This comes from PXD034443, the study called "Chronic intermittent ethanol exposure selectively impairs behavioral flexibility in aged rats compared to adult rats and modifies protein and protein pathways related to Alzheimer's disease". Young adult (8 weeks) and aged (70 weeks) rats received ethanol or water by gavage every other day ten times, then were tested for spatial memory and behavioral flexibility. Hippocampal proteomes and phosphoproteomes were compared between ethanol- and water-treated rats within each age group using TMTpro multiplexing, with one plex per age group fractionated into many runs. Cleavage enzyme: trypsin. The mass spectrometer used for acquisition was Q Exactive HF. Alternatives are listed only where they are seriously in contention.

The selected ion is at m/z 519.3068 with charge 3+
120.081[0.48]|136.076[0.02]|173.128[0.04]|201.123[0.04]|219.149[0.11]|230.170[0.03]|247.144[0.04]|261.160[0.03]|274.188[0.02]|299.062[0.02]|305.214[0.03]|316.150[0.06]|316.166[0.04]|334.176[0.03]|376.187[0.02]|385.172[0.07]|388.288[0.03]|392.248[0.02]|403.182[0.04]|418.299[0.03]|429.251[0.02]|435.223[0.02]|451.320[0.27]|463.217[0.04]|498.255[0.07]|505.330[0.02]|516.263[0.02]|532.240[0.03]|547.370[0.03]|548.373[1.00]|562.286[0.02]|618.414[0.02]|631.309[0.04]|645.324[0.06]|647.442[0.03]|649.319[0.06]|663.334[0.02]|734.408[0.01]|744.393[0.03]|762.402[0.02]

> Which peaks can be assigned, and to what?
120.081 (immonium F), 173.128 (SI-CO internal), 201.123 (SI internal), 219.149 (a2), 247.144 (b2), 261.160 (LF internal), 305.214 (whole tag), 316.150 (ISD internal), 316.166 (b3-H2O), 334.176 (b3), 376.187 (DLF internal), 403.182 (SISD internal), 429.251 (b4-H2O), 451.320 (y1), 463.217 (SDLF internal), 548.373 (y2), 631.309 (b6-H2O), 647.442 (y3), 649.319 (b6), 734.408 (a7), 744.393 (b7-H2O), 762.402 (b7)

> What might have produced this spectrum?
FVSISDLFVPK[TMTpro] (0.99)